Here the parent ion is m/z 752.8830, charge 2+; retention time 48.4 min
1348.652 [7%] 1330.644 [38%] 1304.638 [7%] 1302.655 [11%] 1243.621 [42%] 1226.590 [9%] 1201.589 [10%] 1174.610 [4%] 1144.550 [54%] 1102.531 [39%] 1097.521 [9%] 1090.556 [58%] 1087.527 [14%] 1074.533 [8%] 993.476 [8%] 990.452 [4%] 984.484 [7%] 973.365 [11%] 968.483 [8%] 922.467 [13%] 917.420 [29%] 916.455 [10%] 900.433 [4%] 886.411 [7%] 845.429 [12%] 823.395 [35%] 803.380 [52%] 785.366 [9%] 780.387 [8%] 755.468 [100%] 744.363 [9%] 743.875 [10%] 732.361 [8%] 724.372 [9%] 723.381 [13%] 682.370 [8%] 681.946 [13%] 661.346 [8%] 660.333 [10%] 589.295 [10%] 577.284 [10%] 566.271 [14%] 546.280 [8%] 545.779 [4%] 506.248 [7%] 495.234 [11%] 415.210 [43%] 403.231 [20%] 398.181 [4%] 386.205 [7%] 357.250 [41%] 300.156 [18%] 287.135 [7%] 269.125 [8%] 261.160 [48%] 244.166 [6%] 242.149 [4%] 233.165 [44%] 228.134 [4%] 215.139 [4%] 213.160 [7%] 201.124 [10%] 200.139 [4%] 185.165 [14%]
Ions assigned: y3 403.231, y5 589.295, y6 660.333, y7 823.395, y8 922.467, y10 1090.556, y10++ 545.779, b3 415.210, b6 682.370, b7 845.429, b10 1102.531, b11 1201.589, b12 1330.644, y2-NH3 287.135, y3-NH3 386.205, b3-NH3 398.181, b4-NH3 495.234, b5-NH3 566.271, a10 1074.533, a12 1302.655, prec-H2O++ 743.875, prec-NH3++ 744.363
Best candidate: [Gln->pyro-Glu]-QFRPAVYAGEVER
Confidence: 99%
PTMs: cyclisation to pyroglutamate on the N-terminus | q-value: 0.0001 | Protein match: Uridine diphosphate glucose pyrophosphatase NUDT14 (NUDT14, O95848) | Location: 60-72 | Species: Homo sapiens | Residues the ladder does not order: Q1-R3, P4-A5, G9-E10
Likely also present: IFVGGLNPEATEEK [z=2] - b2 261.160, y4 506.248, y5 577.284, y7 803.380, y8 917.420, y10 1087.527, y11 1144.550, y12 1243.621

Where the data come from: The sample under study is from Homo sapiens. Experimental condition: health: colorectal cancer. The digesting enzyme was trypsin. The fragmentation method was HCD, and the measurements were made on Q Exactive.